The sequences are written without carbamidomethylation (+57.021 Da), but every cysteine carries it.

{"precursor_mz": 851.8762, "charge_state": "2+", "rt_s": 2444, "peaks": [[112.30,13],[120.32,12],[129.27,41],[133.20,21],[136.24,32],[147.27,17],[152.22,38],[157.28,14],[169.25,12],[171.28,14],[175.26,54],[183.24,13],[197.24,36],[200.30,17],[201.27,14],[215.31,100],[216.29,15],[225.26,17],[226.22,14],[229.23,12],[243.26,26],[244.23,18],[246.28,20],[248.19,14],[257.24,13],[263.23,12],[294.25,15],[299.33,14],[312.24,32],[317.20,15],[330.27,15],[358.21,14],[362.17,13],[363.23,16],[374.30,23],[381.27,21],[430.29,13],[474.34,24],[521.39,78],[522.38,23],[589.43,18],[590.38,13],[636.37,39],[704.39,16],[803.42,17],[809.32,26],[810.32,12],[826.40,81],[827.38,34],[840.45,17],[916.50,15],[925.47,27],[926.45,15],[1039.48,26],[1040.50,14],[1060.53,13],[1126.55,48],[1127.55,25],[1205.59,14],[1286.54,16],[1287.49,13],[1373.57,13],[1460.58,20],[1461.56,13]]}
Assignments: 120.32 = imm(F); 175.26 = y1; 215.31 = a2; 225.26 = b2-H2O; 229.23 = y2-NH3; 243.26 = b2; 246.28 = y2; 312.24 = b3-H2O; 330.27 = b3; 374.30 = y3; 521.39 = y4; 522.38 = y4 isotope; 636.37 = y5; 809.32 = y6-NH3; 810.32 = y6-NH3 isotope; 826.40 = y6; 827.38 = y6 isotope; 925.47 = y7; 926.45 = y7 isotope; 1039.48 = y8; 1040.50 = y8 isotope; 1126.55 = y9; 1127.55 = y9 isotope; 1286.54 = y10; 1287.49 = y10 isotope; 1373.57 = y11; 1460.58 = y12; 1461.56 = y12 isotope
Top hit: EISSCSNVW[Trp->Kynurenin]DFQAR (0.90)
Mods: oxidation to kynurenine on W9 | Chemical formula: C71H107N21O26S | Mass error: -2.3 ppm | Explained intensity: 57% | From protein: Serine--tRNA ligase (serS, P0A8L3) | Position in protein: 355-368 | Taxon: Escherichia coli

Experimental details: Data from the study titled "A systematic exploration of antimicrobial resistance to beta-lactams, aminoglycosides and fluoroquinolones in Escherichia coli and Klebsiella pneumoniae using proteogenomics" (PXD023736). The material is from Escherichia coli. The sample: material: cell pellet; medium: Mueller-Hinton II broth; time: overnight culture. The protease here was trypsin. The mass spectrometer used was Orbitrap Fusion Lumos, with HCD as the fragmentation method. Fragments were measured at unit resolution, so match them within 0.5 m/z.